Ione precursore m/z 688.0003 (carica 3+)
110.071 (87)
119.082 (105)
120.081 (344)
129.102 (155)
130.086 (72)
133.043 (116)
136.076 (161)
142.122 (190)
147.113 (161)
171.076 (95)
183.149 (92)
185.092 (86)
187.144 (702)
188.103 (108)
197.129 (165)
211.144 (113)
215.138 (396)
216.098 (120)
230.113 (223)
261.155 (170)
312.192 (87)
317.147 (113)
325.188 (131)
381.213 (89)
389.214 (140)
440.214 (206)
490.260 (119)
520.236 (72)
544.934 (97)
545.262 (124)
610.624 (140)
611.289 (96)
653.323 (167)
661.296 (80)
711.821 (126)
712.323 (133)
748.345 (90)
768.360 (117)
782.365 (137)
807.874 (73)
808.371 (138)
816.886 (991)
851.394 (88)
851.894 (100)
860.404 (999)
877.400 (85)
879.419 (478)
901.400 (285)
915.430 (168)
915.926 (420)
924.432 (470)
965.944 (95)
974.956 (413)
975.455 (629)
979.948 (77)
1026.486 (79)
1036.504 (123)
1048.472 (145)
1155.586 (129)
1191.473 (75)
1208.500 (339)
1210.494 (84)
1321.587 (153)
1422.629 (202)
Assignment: no confident match
Measured neutral mass: 2060.979 Da

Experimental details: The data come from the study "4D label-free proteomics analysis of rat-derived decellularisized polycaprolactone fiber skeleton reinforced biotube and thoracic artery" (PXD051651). Species sampled: Rattus norvegicus. Sample conditions: material: decellularized polycaprolactone fiber reinforced biotube. For digestion, trypsin was used. Mass spectrometer Orbitrap Fusion, fragmentation HCD.